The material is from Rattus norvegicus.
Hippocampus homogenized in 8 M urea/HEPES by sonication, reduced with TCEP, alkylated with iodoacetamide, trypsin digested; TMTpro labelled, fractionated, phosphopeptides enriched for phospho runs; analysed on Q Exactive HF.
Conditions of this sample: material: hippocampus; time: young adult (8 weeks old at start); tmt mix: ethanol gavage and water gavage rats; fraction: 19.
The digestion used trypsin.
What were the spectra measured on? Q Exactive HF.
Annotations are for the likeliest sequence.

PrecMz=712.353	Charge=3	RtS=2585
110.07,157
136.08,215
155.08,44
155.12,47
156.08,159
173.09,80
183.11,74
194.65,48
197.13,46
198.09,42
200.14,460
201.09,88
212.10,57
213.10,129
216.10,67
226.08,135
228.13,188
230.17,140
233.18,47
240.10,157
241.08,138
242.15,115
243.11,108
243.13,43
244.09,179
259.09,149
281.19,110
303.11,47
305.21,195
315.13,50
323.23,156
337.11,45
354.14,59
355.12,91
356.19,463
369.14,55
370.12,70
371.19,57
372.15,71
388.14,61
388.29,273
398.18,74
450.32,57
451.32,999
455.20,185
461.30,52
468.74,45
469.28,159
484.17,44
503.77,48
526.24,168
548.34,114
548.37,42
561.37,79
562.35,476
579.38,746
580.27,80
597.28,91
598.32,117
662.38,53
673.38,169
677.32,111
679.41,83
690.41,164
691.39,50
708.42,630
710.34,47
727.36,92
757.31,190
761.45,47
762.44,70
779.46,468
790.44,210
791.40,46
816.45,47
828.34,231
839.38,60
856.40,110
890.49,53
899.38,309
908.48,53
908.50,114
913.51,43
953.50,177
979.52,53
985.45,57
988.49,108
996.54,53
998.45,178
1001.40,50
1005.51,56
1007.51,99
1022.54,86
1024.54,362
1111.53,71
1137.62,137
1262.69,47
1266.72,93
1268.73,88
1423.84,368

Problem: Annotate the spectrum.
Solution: y1 +K[TMTpro] at 451.32 | y2 +Q at 579.38 | y3 +E at 708.42 | y4 +A at 779.46 | y5 +E at 908.50 | y6 +N at 1022.54 | b2 +NL at 228.13 | b3 +Q at 356.19 | b4 +L at 469.28 | b5 +E at 598.32 | b6 +E at 727.36 | b7 +E at 856.40 | b8 +E at 985.45 | y2-H2O at 561.37 | y2-NH3 at 562.35 | y3-H2O at 690.41 | y3-NH3 at 691.39 | y4-H2O at 761.45 | y4-NH3 at 762.44 | y5-H2O at 890.49 | y6-NH3 at 1005.51 | b6-NH3 at 710.34 | b7-NH3 at 839.38 | a2 at 200.14 | internal EA-CO at 173.09 | internal EA at 201.09 | internal NE-CO at 216.10 | internal NE-H2O at 226.08 | internal EE-H2O at 241.08 | internal LQ at 242.15 | internal QN at 243.11 | internal LE at 243.13 | internal NE at 244.09 | internal EE at 259.09 | internal NEA at 315.13 | internal EQN-H2O at 354.14 | internal EEE-H2O at 370.12 | internal QLE at 371.19 | internal EQN at 372.15 | internal EEE at 388.14 | tag ion at 305.21

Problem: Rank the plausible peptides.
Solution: NLQLEEEEQNEAEQK[TMTpro] (prob. 99%)

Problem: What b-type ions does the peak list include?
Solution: b2, b3, b4, b5, b6, b7 and b8.

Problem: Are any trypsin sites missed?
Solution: Zero missed sites.